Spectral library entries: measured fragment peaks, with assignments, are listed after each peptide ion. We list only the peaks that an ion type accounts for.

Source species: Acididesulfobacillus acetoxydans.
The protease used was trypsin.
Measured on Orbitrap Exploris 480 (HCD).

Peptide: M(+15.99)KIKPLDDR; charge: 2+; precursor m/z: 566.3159
m/z 112.088; height 2; assignment imm R-NH3
m/z 175.120; height 29; assignment y1
m/z 212.141; height 28; assignment b2-CH4SO
m/z 242.187; height 6; assignment int. KI
m/z 258.127; height 5; assignment b2-H2O
m/z 259.113; height 3; assignment b2-NH3
m/z 273.121; height 3; assignment y2-NH3
m/z 276.139; height 34; assignment b2
m/z 290.147; height 80; assignment y2
m/z 325.224; height 13; assignment b3-CH4SO
m/z 361.228; height 4; assignment a3
m/z 370.284; height 1; assignment int. KIK
m/z 371.212; height 3; assignment b3-H2O
m/z 372.210; height 4; assignment y6++
m/z 389.224; height 44; assignment b3
m/z 405.170; height 1; assignment y3
m/z 428.751; height 2; assignment y7++
m/z 453.320; height 5; assignment b4-CH4SO
m/z 454.266; height 4; assignment int. KPLD
m/z 492.797; height 10; assignment y8++
m/z 517.315; height 5; assignment b4
m/z 518.255; height 2; assignment y4
m/z 534.316; height 98; assignment prec-CH4SO++
m/z 597.308; height 1; assignment y5-H2O
m/z 598.283; height 3; assignment y5-NH3
m/z 615.312; height 100; assignment y5
m/z 725.392; height 2; assignment y6-H2O
m/z 743.407; height 70; assignment y6
m/z 778.485; height 16; assignment b7-CH4SO
m/z 839.472; height 2; assignment y7-NH3
m/z 842.485; height 23; assignment b7
m/z 856.493; height 63; assignment y7
m/z 893.512; height 3; assignment b8-CH4SO
m/z 957.507; height 4; assignment b8
m/z 984.584; height 4; assignment y8
Certainty: 0.99

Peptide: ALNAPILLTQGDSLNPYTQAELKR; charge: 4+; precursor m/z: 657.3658
m/z 101.072; height 32; assignment imm Q
m/z 102.056; height 14; assignment imm E
m/z 136.077; height 25; assignment imm Y
m/z 157.135; height 94; assignment a2
m/z 158.095; height 18; assignment y1-NH3
m/z 175.121; height 21; assignment y1
m/z 185.130; height 39; assignment b2
m/z 299.175; height 21; assignment b3
m/z 324.231; height 22; assignment int. PIL
m/z 370.211; height 23; assignment b4
m/z 553.305; height 62; assignment y9++
m/z 580.345; height 15; assignment b6
m/z 693.431; height 33; assignment b7
m/z 744.449; height 21; assignment y6
m/z 767.898; height 19; assignment y13++
m/z 787.891; height 15; assignment y14-NH3++
m/z 796.412; height 62; assignment y14++
m/z 845.490; height 49; assignment y7
m/z 851.452; height 21; assignment y15-H2O++
m/z 851.927; height 22; assignment y15-NH3++
m/z 860.441; height 35; assignment y15++
m/z 910.981; height 28; assignment y16++
m/z 1015.045; height 14; assignment y18-H2O++
m/z 1105.602; height 100; assignment y9
m/z 1219.642; height 33; assignment y10
Certainty: 0.99

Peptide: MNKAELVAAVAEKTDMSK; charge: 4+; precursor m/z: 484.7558
m/z 102.056; height 10; assignment imm E
m/z 104.053; height 68; assignment imm M
m/z 129.103; height 90; assignment y1-H2O
m/z 130.087; height 24; assignment y1-NH3
m/z 147.114; height 50; assignment y1
m/z 242.152; height 30; assignment int. VAA
m/z 365.190; height 25; assignment y3
m/z 455.222; height 43; assignment y8++
m/z 504.759; height 58; assignment y9++
m/z 540.277; height 54; assignment y10++
m/z 566.789; height 13; assignment y11-H2O++
m/z 574.268; height 41; assignment b5
m/z 575.796; height 100; assignment y11++
m/z 581.263; height 27; assignment y5
m/z 602.326; height 24; assignment y17+++
m/z 625.329; height 38; assignment y12++
m/z 670.327; height 14; assignment b6-NH3
m/z 687.356; height 51; assignment b6
m/z 786.416; height 18; assignment b7
m/z 838.398; height 38; assignment y7
m/z 909.438; height 79; assignment y8
m/z 1008.498; height 13; assignment y9
Certainty: 0.99